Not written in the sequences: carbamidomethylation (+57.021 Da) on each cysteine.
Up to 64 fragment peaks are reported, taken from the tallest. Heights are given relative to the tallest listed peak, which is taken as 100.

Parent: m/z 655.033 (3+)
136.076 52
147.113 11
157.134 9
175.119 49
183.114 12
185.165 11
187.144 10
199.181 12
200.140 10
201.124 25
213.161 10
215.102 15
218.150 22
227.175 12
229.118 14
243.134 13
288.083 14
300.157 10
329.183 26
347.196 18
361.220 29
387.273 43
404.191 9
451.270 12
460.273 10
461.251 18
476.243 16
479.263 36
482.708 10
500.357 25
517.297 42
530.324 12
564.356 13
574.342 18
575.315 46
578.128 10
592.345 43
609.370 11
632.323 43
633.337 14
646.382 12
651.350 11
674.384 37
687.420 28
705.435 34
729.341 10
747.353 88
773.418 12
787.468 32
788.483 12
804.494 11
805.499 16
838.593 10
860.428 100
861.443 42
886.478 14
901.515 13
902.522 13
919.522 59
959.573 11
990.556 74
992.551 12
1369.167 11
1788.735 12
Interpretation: EVIHLLVDAILDDGLEAK, probability 0.99
Modifications: none | Formula: C88H147N21O29 | Calculated monoisotopic mass: 1962.0674 Da | Matched intensity: 59% | Backbone bonds with an ion: 15 of 17 | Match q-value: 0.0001 | Observed mass: 1962.077 Da | Stretches of unproven order: E1-V2, I3-H4
What each peak is: y1 at 147.113, int. VI-CO at 185.165, int. LL-CO at 199.181, y2-H2O at 200.140, a2 at 201.124, int. VI at 213.161, int. VD at 215.102, y2 at 218.150, int. LL at 227.175, b2 at 229.118, int. LE at 243.134, int. DDG at 288.083, int. DAI at 300.157, y3-H2O at 329.183, y3 at 347.196, b8-H2O²⁺ at 451.270, y4 at 460.273, b4-H2O at 461.251, b4 at 479.263, y5 at 517.297, b5-H2O at 574.342, b5 at 592.345, y6 at 632.323, b6-H2O at 687.420, b6 at 705.435, y7-H2O at 729.341, y7 at 747.353, b7 at 804.494, y8 at 860.428, b8-H2O at 901.515, b8-H2O M+1 at 902.522, b8 at 919.522, b9 at 990.556

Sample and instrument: Enzymatic digestion was performed using trypsin. Fragmentation type: HCD.